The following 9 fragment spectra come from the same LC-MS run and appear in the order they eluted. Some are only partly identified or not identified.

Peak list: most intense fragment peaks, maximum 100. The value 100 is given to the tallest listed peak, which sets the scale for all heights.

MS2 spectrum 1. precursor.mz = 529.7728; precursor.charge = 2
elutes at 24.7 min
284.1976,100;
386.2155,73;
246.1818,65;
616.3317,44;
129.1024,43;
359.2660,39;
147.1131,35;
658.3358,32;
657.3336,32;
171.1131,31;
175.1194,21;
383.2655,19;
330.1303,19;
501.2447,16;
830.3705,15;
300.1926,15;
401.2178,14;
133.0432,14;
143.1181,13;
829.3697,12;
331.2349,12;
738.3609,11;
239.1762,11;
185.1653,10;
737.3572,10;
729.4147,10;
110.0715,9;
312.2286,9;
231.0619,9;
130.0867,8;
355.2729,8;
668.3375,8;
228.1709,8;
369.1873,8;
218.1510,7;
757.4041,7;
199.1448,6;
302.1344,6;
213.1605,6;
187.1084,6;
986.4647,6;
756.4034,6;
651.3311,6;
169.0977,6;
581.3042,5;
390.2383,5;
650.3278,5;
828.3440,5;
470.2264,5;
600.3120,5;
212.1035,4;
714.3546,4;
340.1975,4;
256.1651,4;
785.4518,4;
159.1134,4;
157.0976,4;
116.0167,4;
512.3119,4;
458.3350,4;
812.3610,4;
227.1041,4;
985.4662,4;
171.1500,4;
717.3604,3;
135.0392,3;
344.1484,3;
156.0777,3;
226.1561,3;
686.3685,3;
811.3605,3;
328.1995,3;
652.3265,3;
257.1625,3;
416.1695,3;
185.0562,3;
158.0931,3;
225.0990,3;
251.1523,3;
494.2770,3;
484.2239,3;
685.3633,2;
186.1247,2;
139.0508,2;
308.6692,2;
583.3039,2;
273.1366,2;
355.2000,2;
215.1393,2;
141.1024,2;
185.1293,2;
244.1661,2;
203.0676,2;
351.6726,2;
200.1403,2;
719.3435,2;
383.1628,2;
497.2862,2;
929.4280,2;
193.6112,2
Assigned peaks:
ion	m/z
y1	147.11
y3	390.24
y5	616.33
y5++	308.67
y6	729.41
b2	231.06
b3	330.13
y1-H2O	129.10
y1-NH3	130.09
a2	203.07
a3	302.13
Call: DDVIPEKDK (prob. 50%)
Neutral mass: 1057.531 Da

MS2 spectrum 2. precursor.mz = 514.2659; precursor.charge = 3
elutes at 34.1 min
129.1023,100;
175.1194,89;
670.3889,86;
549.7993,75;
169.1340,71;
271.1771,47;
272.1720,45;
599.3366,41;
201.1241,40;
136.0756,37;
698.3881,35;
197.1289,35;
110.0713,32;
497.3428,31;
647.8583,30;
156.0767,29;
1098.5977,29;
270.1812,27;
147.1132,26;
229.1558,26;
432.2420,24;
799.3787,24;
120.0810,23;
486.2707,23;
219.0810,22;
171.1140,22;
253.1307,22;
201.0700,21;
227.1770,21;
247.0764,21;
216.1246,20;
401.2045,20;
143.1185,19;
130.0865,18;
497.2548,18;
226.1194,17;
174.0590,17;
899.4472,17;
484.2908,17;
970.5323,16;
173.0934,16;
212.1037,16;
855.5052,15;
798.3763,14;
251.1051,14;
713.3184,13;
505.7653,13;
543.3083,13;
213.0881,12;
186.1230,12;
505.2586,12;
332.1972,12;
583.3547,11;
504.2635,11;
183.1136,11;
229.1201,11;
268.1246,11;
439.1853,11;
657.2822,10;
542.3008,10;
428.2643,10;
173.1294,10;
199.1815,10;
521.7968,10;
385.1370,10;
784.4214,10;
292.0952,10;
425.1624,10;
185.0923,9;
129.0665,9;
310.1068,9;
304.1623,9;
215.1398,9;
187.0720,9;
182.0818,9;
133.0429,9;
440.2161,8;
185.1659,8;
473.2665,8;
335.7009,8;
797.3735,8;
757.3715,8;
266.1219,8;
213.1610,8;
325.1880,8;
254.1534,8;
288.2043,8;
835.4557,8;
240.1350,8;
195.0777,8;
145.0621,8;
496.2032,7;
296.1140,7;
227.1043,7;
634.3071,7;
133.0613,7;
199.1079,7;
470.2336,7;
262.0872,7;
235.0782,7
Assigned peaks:
ion	m/z
y1	147.11
y3	332.20
y6	670.39
y6++	335.70
y8	855.51
y8++	428.26
y9	970.53
y11	1098.60
y11++	549.80
y12++	599.34
y13++	647.86
y13+++	432.24
b2	247.08
y1-H2O	129.10
y1-NH3	130.09
a2	219.08
int. PVG	254.15
int. PVGA	325.19
int. PVGAD	440.22
Call: MDPVGADGKPQLGQK (prob. 99%)
Elemental formula: C65H109N19O22S
Matched intensity: 29%
Protein: Major vault protein (mvp, Q6P3L0)
Protein positions: 289-303
Neutral mass: 1539.776 Da

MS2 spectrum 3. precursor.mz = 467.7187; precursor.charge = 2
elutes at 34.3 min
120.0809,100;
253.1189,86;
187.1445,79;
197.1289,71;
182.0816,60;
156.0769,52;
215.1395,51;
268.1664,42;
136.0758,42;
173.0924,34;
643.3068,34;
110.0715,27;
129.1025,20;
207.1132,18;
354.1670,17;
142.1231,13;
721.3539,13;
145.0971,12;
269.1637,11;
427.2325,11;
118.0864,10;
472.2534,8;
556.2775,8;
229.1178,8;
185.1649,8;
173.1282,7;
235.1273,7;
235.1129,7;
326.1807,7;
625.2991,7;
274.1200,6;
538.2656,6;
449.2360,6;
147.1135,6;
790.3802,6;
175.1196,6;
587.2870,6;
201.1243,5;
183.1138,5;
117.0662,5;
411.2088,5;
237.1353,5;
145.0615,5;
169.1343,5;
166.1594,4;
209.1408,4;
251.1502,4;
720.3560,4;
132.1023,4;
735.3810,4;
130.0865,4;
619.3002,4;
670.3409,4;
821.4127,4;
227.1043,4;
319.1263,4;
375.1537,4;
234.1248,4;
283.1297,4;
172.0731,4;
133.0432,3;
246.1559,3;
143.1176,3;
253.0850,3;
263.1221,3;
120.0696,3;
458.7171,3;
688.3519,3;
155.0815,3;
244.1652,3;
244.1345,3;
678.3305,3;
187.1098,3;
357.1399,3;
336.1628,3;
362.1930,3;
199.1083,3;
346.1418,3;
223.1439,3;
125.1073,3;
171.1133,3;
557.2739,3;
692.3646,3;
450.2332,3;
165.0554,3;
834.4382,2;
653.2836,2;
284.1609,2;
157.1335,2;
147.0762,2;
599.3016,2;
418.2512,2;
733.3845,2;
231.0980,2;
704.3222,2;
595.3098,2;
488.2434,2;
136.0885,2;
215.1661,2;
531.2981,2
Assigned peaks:
ion	m/z
y1	156.08
y2	269.16
y3	326.18
y4	427.23
y5	556.28
y6	643.31
y7	790.38
b2	145.06
y2-H2O	251.15
y5-H2O	538.27
y6-H2O	625.30
b3-H2O	274.12
a2	117.07
precursor-H2O++	458.72
int. SETG	375.15
imm(H)	110.07
imm(F)	120.08
Call: GSFSETGIH (prob. 99%)
Elemental formula: C40H59N11O15
Matched intensity: 27%
Protein: Protein disulfide-isomerase A6 (pdia6, Q803F3)
Protein positions: 374-382
Neutral mass: 933.423 Da

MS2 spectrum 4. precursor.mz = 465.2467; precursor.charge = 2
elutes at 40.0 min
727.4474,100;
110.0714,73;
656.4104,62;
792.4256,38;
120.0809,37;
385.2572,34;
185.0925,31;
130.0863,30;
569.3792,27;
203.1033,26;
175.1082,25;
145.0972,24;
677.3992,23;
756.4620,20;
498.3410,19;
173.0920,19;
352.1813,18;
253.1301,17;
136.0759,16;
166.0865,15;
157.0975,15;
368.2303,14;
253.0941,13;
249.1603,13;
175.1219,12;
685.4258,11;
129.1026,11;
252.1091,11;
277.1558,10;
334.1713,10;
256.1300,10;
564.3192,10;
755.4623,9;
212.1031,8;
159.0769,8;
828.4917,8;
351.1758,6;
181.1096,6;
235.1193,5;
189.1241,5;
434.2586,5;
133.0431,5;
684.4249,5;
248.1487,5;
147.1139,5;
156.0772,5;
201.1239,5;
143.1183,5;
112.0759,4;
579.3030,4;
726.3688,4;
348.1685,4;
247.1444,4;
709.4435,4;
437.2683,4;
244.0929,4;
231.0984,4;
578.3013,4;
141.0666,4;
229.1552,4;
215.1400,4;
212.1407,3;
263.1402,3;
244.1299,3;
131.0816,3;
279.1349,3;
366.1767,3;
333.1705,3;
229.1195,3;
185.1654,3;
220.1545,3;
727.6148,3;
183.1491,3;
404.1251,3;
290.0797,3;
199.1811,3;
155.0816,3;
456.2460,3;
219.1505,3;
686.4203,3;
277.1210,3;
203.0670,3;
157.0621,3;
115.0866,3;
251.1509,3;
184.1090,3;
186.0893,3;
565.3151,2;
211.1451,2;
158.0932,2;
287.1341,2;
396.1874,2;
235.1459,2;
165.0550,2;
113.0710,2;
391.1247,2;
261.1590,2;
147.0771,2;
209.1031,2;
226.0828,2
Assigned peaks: no assignments
Call: no reliable match
Neutral mass: 928.479 Da

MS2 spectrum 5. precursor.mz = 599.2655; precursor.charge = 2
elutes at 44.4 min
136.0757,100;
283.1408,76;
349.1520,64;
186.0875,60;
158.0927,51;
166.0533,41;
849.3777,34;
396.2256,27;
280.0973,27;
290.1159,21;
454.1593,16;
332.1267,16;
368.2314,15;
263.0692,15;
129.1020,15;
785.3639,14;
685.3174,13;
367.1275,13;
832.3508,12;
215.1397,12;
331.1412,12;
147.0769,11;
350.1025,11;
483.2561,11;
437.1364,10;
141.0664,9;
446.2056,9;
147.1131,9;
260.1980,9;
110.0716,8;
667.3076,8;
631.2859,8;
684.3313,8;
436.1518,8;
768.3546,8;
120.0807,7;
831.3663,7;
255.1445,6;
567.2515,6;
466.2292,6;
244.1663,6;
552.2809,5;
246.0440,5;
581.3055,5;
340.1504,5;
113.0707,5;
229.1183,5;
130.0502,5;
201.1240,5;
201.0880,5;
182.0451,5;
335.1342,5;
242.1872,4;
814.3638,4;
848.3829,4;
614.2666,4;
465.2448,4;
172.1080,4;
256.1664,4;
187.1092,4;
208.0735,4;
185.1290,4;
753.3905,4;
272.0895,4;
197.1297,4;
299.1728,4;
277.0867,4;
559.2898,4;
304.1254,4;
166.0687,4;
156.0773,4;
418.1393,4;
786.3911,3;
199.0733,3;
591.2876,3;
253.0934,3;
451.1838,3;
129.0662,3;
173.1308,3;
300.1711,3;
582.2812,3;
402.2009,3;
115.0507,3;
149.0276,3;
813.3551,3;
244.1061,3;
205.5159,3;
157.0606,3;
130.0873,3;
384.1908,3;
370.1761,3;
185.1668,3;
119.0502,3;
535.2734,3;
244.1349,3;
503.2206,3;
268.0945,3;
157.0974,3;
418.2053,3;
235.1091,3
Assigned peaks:
ion	m/z
y1	166.05
y2	280.10
y3	367.13
y4	454.16
y5	567.25
y8	849.38
b2	186.09
b3	349.15
b4	446.21
b5	503.22
b6	631.29
y2-NH3	263.07
y3-NH3	350.10
y4-H2O	436.15
y4-NH3	437.14
y8-H2O	831.37
y8-NH3	832.35
b3-H2O	331.14
b3-NH3	332.13
b6-NH3	614.27
b8-NH3	814.36
a2	158.09
int. IS	201.12
int. AY	235.11
int. PGQ	283.14
int. GQI	299.17
int. PGQI	396.23
int. ISSN	402.20
int. PGQIS	483.26
imm(Y)	136.08
Call: NAYPGQISSNM(+15.99) (prob. 99%)
Elemental formula: C49H76N14O19S
Matched intensity: 64%
Protein: trypsin (prss1, Q561Z7)
Protein positions: 174-184
Neutral mass: 1196.516 Da

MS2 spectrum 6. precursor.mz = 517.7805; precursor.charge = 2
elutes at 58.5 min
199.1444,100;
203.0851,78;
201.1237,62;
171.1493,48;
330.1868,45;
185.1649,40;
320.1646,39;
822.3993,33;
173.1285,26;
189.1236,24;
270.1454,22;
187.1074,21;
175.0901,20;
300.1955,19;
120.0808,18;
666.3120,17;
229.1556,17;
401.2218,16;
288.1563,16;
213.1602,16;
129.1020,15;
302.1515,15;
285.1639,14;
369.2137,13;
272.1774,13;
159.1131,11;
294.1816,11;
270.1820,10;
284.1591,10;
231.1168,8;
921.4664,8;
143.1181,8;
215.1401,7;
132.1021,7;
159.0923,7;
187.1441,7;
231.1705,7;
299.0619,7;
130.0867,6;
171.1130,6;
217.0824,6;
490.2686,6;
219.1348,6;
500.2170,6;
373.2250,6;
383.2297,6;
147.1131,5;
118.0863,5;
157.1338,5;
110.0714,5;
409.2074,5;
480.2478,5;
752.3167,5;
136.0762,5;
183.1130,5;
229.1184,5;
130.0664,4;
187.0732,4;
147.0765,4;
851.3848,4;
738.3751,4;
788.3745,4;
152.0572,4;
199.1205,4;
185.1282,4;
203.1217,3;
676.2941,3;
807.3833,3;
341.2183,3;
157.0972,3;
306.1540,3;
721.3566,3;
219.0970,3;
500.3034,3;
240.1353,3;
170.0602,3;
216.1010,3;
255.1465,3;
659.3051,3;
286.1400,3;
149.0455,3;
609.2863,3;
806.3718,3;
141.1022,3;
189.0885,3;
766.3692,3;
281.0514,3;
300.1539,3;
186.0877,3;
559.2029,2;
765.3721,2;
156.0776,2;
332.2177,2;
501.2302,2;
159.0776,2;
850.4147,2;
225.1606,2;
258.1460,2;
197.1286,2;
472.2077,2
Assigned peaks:
ion	m/z
y1	147.11
y2	294.18
y3	409.21
y4	480.25
y5	609.29
y6	666.31
y7	765.37
y8	822.40
y9	921.47
b2	213.16
b3	270.18
y1-H2O	129.10
y1-NH3	130.09
a2	185.16
imm(F)	120.08
Call: IVGVGEADFK (prob. 99%)
Elemental formula: C47H75N11O15
Matched intensity: 18%
Protein: Copine-3 (cpne1, A0A8M2BH47)
Protein positions: 458-467
Neutral mass: 1033.546 Da

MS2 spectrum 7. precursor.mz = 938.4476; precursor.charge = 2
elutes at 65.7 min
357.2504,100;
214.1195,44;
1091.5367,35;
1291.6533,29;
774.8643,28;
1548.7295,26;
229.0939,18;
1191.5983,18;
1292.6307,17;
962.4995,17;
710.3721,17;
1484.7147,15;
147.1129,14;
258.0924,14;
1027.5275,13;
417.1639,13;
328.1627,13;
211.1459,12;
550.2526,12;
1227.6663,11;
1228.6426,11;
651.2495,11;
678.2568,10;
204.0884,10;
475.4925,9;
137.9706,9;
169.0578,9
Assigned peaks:
ion	m/z
y1	147.11
y3	357.25
y8	962.50
y9	1091.54
y11	1291.65
y13	1548.73
y13++	774.86
b2	214.12
b3	328.16
y9-CH4SO	1027.53
int. IP	211.15
int. NN	229.09
int. PC(+57.02)	258.09
Call: VNNPC(+57.02)TVEEEM(+15.99)SIPLK (prob. 90%)
Elemental formula: C78H130N20O29S2
Matched intensity: 68%
Protein: NADH dehydrogenase [ubiquinone] flavoprotein 1, mitochondrial (ndufv1, Q6AZA2)
Protein positions: 313-328
Neutral mass: 1874.881 Da

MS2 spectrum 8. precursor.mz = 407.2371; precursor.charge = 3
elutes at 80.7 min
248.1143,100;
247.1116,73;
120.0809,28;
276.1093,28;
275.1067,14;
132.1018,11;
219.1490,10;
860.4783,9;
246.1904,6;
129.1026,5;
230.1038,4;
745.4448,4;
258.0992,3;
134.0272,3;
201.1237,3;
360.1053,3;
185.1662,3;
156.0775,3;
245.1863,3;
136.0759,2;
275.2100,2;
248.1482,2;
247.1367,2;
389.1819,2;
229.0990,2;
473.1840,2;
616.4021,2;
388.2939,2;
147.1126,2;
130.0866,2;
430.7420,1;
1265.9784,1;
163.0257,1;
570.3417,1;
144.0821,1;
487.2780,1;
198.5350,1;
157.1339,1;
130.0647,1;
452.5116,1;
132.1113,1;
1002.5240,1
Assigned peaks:
ion	m/z
y1	147.11
y2	275.21
y3	388.29
y5	616.40
y6	745.44
y7	860.48
y7++	430.74
y8++	487.28
y1-H2O	129.10
y1-NH3	130.09
a2	219.15
imm(F)	120.08
Call: FVIDEDILKK (prob. 98%)
Elemental formula: C57H94N12O17
Matched intensity: 19%
Protein: Hydroxysteroid dehydrogenase-like protein 2 (hsdl2, Q6P5L8)
Protein positions: 242-251
Neutral mass: 1218.689 Da

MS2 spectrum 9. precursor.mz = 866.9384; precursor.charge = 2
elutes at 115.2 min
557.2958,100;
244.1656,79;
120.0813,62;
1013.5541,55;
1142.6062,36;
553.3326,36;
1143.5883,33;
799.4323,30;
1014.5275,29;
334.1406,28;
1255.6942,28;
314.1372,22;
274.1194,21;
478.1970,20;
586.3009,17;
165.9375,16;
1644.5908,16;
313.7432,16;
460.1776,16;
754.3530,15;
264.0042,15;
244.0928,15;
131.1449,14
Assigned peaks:
ion	m/z
y2	244.17
y5	557.30
y7	799.43
y9	1013.55
y10	1142.61
y11	1255.69
b5	478.20
b3-H2O	274.12
b5-H2O	460.18
int. PTD	314.14
int. FGE	334.14
imm(F)	120.08
Call: GSFGEIETIELPTDPK (prob. 90%)
Elemental formula: C77H121N17O28
Matched intensity: 69%
Protein: Heterogeneous nuclear ribonucleoprotein A/B (hnrnpabb, Q6NYA1)
Protein positions: 150-165
Neutral mass: 1731.862 Da

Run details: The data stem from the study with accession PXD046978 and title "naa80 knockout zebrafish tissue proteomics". Species of origin: Danio rerio. The sample: material: gut; genotype: wild type. Digestion: trypsin. For these measurements the instrument was Orbitrap Exploris 480 and fragmentation was done by HCD.